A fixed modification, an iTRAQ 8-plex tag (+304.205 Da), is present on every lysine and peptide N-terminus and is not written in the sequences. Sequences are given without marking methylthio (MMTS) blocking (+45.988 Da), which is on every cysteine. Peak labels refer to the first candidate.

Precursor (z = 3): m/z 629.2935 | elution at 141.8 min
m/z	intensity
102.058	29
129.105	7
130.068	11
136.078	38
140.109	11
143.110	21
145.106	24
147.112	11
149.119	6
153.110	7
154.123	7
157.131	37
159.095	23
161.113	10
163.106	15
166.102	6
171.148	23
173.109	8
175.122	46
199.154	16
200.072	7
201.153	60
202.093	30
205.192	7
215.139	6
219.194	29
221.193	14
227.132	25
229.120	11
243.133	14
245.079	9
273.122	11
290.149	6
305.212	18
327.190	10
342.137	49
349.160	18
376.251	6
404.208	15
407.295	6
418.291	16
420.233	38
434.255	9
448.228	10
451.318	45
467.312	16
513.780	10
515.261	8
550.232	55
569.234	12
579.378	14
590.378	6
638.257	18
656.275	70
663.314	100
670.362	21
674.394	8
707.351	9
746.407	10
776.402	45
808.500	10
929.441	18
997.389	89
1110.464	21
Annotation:
* 175.122 = y1 +R
* 290.149 = y2 +D
* 550.232 = y4 +EM
* 663.314 = y5 +I
* 776.402 = y6 +L
* 420.233 = b1 +D
* 569.234 = b2 +C
* 656.275 = b3 +S
* 997.389 = b6 +PED
* 1110.464 = b7 +L
* 273.122 = y2-NH3
* 202.093 = y3-H2O++
* 638.257 = b3-H2O
* 305.212 = cleaved tag
Peptide: DCSPEDLLIEMDR (confident, 99%)
Chemical formula: C70[13C]7H128N19[15N]O28S3; Mass error: +0.7 ppm; Explained intensity: 41%; Backbone bonds with an ion: 9 of 12; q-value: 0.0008

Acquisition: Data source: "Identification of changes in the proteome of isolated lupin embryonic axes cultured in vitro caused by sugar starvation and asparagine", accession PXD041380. Organisms in this study: Lupinus albus and Lupinus mutabilis. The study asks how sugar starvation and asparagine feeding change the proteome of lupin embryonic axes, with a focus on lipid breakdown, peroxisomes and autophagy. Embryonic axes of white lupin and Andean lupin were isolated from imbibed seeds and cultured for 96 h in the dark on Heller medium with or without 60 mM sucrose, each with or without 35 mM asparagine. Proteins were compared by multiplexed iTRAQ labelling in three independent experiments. Cleaved with trypsin. The instrument was Q Exactive.